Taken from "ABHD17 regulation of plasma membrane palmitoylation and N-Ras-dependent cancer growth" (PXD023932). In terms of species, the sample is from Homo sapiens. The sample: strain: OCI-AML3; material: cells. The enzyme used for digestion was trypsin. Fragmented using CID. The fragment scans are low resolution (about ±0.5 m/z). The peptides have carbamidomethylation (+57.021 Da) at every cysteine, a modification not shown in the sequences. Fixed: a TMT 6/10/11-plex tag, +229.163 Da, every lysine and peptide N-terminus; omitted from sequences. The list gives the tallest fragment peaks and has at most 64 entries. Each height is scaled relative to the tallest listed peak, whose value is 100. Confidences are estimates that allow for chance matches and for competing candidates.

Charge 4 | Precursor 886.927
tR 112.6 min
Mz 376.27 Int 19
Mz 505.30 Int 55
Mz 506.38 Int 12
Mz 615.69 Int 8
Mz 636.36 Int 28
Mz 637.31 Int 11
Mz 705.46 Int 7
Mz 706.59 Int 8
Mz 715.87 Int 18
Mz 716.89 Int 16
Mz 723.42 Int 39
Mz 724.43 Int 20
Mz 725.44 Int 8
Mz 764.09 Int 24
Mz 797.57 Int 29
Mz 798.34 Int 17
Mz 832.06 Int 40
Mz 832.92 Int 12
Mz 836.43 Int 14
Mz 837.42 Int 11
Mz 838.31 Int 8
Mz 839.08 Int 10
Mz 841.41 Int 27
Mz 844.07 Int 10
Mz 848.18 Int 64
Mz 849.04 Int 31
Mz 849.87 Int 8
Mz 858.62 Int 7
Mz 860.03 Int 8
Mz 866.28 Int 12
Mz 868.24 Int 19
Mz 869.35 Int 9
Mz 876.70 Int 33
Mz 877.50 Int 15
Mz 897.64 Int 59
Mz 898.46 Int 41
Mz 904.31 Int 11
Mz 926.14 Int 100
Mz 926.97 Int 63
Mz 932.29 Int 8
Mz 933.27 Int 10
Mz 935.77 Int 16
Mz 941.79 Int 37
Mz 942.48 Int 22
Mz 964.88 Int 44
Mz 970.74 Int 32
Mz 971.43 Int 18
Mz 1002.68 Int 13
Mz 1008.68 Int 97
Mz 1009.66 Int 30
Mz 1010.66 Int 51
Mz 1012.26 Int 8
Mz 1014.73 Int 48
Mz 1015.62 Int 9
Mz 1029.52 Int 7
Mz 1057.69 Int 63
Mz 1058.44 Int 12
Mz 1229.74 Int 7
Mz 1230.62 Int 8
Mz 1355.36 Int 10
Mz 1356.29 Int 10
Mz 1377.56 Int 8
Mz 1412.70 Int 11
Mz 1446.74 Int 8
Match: NSMHVDMADEAYSIGPAPSQQSYLSMEK [very strong, 99%]
PTMs: only the fixed ones
Theoretical neutral mass: 3543.6726 Da
Explained intensity: 38%
Backbone bonds with an ion: 11 of 27
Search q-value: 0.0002
Source protein: Methylcrotonoyl-CoA carboxylase subunit alpha, mitochondrial (MCCC1, Q96RQ3)
Location: 85-112
Species: Homo sapiens
Precursor neutral mass: 3543.679 Da
Annotation: [(376.27, "y1"), (505.30, "y2"), (506.38, "y2 M+1"), (615.69, "b9 2+"), (636.36, "y3"), (637.31, "y3 M+1"), (705.46, "y4-H2O"), (723.42, "y4"), (724.43, "y4 M+1"), (764.09, "y11 2+"), (797.57, "b12 2+"), (836.43, "y5"), (848.18, "y13 2+"), (876.70, "y14 2+"), (897.64, "b14 2+"), (926.14, "b15 2+"), (933.27, "y15 2+"), (1058.44, "b18 2+ or y17 2+"), (1230.62, "b9"), (1355.36, "b23 2+"), (1412.70, "y10-NH3 or b11-H2O")]